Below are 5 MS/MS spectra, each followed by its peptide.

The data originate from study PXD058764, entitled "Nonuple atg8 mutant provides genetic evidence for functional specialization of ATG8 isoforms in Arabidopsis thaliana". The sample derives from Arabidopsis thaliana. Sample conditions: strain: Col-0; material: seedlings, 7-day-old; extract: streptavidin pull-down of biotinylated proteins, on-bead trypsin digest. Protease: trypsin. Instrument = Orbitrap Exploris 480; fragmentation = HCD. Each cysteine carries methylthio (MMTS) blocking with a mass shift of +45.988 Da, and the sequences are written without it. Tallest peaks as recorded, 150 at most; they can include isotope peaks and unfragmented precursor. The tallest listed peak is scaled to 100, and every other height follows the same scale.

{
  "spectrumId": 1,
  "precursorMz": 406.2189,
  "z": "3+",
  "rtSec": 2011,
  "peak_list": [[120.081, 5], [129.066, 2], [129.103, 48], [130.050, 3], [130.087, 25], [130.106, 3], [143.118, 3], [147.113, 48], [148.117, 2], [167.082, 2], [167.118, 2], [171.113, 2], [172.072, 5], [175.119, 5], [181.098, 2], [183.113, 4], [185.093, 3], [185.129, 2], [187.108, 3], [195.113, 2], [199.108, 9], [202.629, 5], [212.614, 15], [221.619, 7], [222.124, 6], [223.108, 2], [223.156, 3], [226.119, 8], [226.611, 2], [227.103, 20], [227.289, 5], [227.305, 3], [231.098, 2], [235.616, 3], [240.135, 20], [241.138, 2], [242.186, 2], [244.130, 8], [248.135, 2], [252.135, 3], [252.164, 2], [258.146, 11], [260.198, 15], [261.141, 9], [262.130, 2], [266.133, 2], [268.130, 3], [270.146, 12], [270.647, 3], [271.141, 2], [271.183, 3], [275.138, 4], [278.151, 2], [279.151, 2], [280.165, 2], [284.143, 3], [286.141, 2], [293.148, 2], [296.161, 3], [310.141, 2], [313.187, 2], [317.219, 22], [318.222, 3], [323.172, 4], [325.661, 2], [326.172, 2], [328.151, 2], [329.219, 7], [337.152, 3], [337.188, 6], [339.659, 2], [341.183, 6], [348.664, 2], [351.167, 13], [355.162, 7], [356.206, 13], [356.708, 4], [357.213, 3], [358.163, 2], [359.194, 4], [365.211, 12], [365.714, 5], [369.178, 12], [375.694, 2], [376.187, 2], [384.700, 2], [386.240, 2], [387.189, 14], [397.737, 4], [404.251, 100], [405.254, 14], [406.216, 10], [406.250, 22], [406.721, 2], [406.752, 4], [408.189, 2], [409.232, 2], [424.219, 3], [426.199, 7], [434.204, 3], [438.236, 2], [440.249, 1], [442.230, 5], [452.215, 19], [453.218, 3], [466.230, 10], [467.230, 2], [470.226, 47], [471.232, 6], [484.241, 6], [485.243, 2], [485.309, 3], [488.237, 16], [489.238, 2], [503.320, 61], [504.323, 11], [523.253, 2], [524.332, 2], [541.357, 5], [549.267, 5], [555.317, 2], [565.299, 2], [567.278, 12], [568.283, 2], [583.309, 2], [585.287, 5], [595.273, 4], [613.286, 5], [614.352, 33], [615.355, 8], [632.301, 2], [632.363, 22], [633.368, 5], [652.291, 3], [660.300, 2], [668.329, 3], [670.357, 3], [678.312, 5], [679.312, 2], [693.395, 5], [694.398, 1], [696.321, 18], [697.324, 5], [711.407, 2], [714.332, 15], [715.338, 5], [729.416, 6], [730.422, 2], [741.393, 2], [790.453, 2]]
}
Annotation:
- y1-18, 129.103
- y1-17, 130.087
- y1-18 M+1, 130.106
- internal GL-28, 143.118
- y1, 147.113
- y1 M+1, 148.117
- internal GL, 171.113
- internal TP-18, 181.098
- b3-18^2, 185.093
- internal VS, 187.108
- internal TP, 199.108
- y4^2, 202.629
- internal VSG-18, 226.119
- internal PE, 227.103
- internal ET, 231.098
- b4-18^2, 235.616
- b2-18, 240.135
- b2-18 M+1, 241.138
- y2-18, 242.186
- internal VSG, 244.130
- y5^2, 252.164
- b2, 258.146
- y2, 260.198
- b5-18^2, 284.143
- b5^2, 293.148
- internal ETP-18, 310.141
- y3, 317.219
- y3 M+1, 318.222
- internal PEV, 326.172
- internal ETP, 328.151
- b6-18^2, 348.664
- y7-18^2, 356.206
- y7-18^2 M+1, 356.708
- internal VSGL, 357.213
- a3, 359.194
- y7^2, 365.211
- y7^2 M+1, 365.714
- b3-18, 369.178
- y4-18, 386.240
- b3, 387.189
- y4, 404.251
- y4 M+1, 405.254
- b4-18, 470.226
- b4-18 M+1, 471.232
- y5-18, 485.309
- b4, 488.237
- b4 M+1, 489.238
- y5, 503.320
- y5 M+1, 504.323
- b5-18, 567.278
- b5-18 M+1, 568.283
- internal PEVSGL, 583.309
- b5, 585.287
- y6-18, 614.352
- y6-18 M+1, 615.355
- y6, 632.363
- y6 M+1, 633.368
- b6-18, 696.321
- b6-18 M+1, 697.324
- y7-18, 711.407
- b6, 714.332
- b6 M+1, 715.338
- y7, 729.416
- y7 M+1, 730.422
Candidates, best first:
1. EKETPEVSGLK (almost certain, 99%)
Chemical formula: C52H89N13O20
Calculated mass: 1215.6347 Da
Precursor error: +0.2 ppm

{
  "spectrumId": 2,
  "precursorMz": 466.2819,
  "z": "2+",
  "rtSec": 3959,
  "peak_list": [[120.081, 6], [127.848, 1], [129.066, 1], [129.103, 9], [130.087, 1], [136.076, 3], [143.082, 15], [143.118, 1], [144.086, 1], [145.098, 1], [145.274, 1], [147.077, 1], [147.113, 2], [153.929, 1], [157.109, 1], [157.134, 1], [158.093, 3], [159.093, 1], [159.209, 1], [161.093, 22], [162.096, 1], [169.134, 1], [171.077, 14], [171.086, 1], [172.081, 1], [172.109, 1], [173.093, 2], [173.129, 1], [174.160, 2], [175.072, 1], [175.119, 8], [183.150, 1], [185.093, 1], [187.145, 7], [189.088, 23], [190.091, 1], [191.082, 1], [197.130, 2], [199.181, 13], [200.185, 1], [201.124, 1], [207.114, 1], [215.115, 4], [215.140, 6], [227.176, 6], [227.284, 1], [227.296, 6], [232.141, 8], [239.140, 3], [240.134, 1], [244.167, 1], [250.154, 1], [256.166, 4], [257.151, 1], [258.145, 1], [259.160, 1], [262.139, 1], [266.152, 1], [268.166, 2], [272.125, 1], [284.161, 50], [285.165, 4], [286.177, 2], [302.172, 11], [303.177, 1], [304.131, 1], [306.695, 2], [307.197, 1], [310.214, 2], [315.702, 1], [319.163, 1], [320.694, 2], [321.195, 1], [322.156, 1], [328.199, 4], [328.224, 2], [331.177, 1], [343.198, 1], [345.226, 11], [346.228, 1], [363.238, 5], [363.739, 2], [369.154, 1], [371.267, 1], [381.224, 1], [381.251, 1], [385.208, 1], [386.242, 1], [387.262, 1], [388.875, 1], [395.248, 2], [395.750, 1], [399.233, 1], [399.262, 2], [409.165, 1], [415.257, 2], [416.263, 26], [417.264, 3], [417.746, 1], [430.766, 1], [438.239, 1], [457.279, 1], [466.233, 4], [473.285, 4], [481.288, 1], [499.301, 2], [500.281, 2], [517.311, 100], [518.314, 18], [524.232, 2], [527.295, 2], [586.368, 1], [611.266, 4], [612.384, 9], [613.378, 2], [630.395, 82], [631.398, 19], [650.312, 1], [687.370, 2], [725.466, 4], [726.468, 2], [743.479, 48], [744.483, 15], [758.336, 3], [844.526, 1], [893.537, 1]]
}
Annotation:
- internal TA-28, 145.098
- y1-18, 157.109
- y1-17, 158.093
- a2, 161.093
- a2 M+1, 162.096
- b2-18, 171.077
- b2-18 M+1, 172.081
- internal TA, 173.093
- y1, 175.119
- internal TL-28, 187.145
- b2, 189.088
- b2 M+1, 190.091
- internal TL-18, 197.130
- internal LL-28, 199.181
- internal LL-28 M+1, 200.185
- y2-17, 215.115
- internal TL, 215.140
- internal LL, 227.176
- y2, 232.141
- y5-18^2, 250.154
- y5^2, 259.160
- internal LTA-18, 268.166
- b3-18, 284.161
- b3-18 M+1, 285.165
- internal LTA, 286.177
- b3, 302.172
- b3 M+1, 303.177
- y6-18^2, 306.695
- y6-18^2 M+1, 307.197
- internal TLL-18, 310.214
- y6^2, 315.702
- y3-17, 328.199
- internal TLL, 328.224
- internal TAIG, 343.198
- y3, 345.226
- y3 M+1, 346.228
- y7-18^2, 363.238
- y7-18^2 M+1, 363.739
- a4, 387.262
- y4-17, 399.233
- internal LLTA, 399.262
- b4, 415.257
- y4, 416.263
- y4 M+1, 417.264
- p-18^2, 457.279
- y5-18, 499.301
- y5-17, 500.281
- y5, 517.311
- y5 M+1, 518.314
- y6-18, 612.384
- y6, 630.395
- y6 M+1, 631.398
- y7-18, 725.466
- y7-18 M+1, 726.468
- y7, 743.479
- y7 M+1, 744.483
- y8, 844.526
Candidates, best first:
1. STLLTAIGR (almost certain, 99%)
Chemical formula: C40H74N12O13
Calculated mass: 930.5498 Da
Precursor error: -0.6 ppm
Taxon: Arabidopsis thaliana

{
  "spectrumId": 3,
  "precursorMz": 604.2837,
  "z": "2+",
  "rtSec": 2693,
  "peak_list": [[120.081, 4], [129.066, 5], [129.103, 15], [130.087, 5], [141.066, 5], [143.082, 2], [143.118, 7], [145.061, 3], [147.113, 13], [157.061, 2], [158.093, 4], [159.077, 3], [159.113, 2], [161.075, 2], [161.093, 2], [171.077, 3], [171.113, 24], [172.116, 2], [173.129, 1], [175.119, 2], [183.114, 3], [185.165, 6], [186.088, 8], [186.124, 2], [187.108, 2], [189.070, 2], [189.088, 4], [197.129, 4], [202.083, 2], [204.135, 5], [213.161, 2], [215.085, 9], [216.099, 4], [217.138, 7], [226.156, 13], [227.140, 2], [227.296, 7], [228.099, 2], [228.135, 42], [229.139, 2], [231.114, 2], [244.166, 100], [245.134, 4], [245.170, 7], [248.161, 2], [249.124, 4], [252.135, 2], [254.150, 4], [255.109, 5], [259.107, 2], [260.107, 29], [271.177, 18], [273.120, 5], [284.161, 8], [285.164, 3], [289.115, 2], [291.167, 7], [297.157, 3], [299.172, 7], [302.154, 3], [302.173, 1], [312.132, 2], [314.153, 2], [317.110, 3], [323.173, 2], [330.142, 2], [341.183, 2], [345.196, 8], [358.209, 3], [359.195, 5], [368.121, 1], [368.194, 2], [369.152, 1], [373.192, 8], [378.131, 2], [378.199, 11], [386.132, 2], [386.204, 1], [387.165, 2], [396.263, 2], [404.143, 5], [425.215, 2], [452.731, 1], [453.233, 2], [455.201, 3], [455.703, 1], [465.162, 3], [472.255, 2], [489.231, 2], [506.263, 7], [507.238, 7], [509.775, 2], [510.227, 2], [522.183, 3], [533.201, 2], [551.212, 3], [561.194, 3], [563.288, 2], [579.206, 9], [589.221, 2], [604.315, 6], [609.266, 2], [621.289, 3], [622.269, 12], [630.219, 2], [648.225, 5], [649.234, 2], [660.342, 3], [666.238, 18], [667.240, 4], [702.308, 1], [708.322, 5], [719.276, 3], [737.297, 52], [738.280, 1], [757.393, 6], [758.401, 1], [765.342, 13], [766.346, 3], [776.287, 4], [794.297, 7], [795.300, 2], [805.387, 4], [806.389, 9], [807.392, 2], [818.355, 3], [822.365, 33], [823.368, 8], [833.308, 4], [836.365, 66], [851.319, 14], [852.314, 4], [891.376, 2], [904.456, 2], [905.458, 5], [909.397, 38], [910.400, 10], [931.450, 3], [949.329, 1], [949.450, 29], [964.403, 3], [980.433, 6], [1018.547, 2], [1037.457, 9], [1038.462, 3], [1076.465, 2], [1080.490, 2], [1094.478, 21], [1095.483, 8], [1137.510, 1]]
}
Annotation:
- F immonium, 120.081
- y1-18, 129.103
- y1-17, 130.087
- a2, 143.118
- y1, 147.113
- b2, 171.113
- b2 M+1, 172.116
- internal GGA, 186.088
- internal SGG, 202.083
- internal GAS, 216.099
- y2-18, 226.156
- y2-17, 227.140
- b3, 228.135
- b3 M+1, 229.139
- y2, 244.166
- y2 M+1, 245.170
- a4, 271.177
- internal GGAS, 273.120
- internal SGGS, 289.115
- b4, 299.172
- internal GGSD, 317.110
- y3-18, 341.183
- a5, 358.209
- y3, 359.195
- b5-18, 368.194
- internal DFD, 378.131
- b5, 386.204
- b6-18, 425.215
- y9^2, 455.201
- y9^2 M+1, 455.703
- internal SDFD, 465.162
- y4-17, 489.231
- y4, 506.263
- y11-18^2, 510.227
- y5, 621.289
- b9, 702.308
- y6, 708.322
- y7, 765.342
- y7 M+1, 766.346
- y8, 822.365
- y8 M+1, 823.368
- y9, 909.397
- y9 M+1, 910.400
- b11, 964.403
- y10, 980.433
- y11, 1037.457
- y11 M+1, 1038.462
- y12-18, 1076.465
- y12, 1094.478
- y12 M+1, 1095.483
Candidates, best first:
1. LGGASGGSDFDPK (almost certain, 99%)
Chemical formula: C51H78N14O20
Calculated mass: 1206.5517 Da
Precursor error: +1.0 ppm

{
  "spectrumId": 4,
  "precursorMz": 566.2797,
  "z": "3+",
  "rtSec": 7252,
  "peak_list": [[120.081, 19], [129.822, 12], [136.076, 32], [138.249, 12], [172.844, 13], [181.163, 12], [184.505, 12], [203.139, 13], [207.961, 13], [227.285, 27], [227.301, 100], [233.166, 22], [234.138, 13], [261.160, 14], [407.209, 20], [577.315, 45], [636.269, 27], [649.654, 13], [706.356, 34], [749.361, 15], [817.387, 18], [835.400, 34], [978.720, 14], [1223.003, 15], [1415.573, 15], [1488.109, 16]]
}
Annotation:
- F immonium, 120.081
- a2, 233.166
- b2, 261.160
- y3, 407.209
- y5, 577.315
- b5, 636.269
- y6, 706.356
- b6, 749.361
- y7-18, 817.387
- y7, 835.400
Candidates, best first:
1. FLEMDILEEGLTMR (almost certain, 99%)
Chemical formula: C74H121N17O24S2
Calculated mass: 1695.8212 Da
Precursor error: -2.3 ppm

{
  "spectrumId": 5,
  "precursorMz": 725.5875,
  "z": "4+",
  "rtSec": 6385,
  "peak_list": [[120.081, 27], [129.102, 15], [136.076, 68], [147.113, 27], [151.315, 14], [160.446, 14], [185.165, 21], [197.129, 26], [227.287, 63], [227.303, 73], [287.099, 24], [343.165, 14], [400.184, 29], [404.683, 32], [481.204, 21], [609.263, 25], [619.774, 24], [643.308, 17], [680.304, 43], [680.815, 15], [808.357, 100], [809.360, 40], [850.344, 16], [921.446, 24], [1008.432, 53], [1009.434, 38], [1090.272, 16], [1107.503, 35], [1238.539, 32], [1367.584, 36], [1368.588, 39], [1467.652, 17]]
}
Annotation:
- y1-18, 129.102
- Y immonium, 136.076
- y1, 147.113
- internal GND, 287.099
- internal NDL, 343.165
- internal LGND, 400.184
- b8^2, 404.683
- b4, 481.204
- b6, 609.263
- y10^2, 619.774
- y5, 643.308
- b7, 680.304
- b8, 808.357
- b8 M+1, 809.360
- b9, 921.446
- y8, 1008.432
- y8 M+1, 1009.434
- y9, 1107.503
- y10, 1238.539
- y11, 1367.584
- y11 M+1, 1368.588
Candidates, best first:
1. EDHVGAAQLLGNDLVEMVSDYHETEK (highly likely, 90%)
Chemical formula: C123H191N33O46S
Calculated mass: 2898.3342 Da
Precursor error: -4.6 ppm